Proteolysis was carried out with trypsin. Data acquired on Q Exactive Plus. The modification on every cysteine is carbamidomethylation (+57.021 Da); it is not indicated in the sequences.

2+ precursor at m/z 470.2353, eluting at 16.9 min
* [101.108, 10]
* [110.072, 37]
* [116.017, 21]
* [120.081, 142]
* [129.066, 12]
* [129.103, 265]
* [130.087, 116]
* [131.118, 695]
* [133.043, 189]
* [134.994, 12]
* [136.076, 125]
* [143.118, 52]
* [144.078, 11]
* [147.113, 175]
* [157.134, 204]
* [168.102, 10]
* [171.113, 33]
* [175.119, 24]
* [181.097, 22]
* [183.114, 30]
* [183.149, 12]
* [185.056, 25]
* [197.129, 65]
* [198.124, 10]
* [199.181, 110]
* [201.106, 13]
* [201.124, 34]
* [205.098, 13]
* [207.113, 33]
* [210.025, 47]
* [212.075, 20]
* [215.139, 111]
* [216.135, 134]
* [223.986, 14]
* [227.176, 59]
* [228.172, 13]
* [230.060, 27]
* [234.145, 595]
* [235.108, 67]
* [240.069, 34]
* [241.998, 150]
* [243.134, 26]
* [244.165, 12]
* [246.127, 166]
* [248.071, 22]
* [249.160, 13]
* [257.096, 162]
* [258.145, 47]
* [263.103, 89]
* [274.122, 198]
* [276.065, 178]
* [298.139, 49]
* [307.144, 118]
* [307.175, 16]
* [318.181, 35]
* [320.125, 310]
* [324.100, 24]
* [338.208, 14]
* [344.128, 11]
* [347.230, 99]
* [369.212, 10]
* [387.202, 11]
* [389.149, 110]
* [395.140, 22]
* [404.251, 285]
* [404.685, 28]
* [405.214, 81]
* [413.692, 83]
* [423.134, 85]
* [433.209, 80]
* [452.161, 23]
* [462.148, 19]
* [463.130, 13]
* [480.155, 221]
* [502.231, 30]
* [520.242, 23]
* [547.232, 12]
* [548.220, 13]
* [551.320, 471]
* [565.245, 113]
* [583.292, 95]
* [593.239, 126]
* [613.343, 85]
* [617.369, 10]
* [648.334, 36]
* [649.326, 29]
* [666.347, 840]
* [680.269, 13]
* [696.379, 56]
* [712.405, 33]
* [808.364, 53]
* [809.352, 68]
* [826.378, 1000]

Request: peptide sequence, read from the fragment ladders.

The precursor ion at m/z 470.2353 carries charge 2+, so its neutral mass is 938.456 Da.

From the C-terminus, the y series, with water plus one proton (19.018) as its origin:
y1 147.113: +128.095 = K
y2 234.145: +87.032 = S
y3 347.230: +113.085 = L/I
y4 404.251: +57.021 = G
y5 551.320: +147.069 = F
y6 666.347: +115.027 = D
y7 826.378: +160.031 = C(+57.02)
From the end of the y ladder to the whole peptide (MH+): 113.09 = L/I

Reading from the N-terminal end, the b series starts at a proton (1.007):
b2 274.122: +273.115 = perhaps C(+57.02) + L/I, or S + W (order unknown)
b3 389.149: +115.027 = D
b5 593.239: +204.090 = perhaps F + G (order unknown)
Mass difference, last b ion to MH+ minus H2O: 328.21 = an open gap

Result: LCDFGISK, 938.453 Da (calculated). The masses do not tell L from I, so that choice is not read from the ladders.

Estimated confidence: almost certain, 99%
What each peak is:
y7 826.38
y6 666.35
y2 234.15
y5 551.32
DFG internal 320.13
y4 404.25
y1-H2O 129.10
CDFG internal 480.16
b2 274.12
Imm-C(cam) 133.04
CD internal 276.07
y1 147.11
a2 246.13
Imm-F 120.08
y2-H2O 216.14
b5 593.24
y1-NH3 130.09
a5 565.25
b3 389.15
y3 347.23
DF internal 263.10
CDF internal 423.13
y7^2+ 413.69
FGIS internal 405.21
DFGI internal 433.21
y7-NH3 809.35
DF-CO internal 235.11
y7-H2O 808.36
GI-CO internal 143.12
GIS internal 258.15
y6-H2O 648.33
FGI internal 318.18
IS internal 201.12
GI internal 171.11
IS-H2O internal 183.11
y6-NH3 649.33
y7-H2O^2+ 404.69
CD-CO internal 248.07
FG internal 205.10
Imm-K 101.11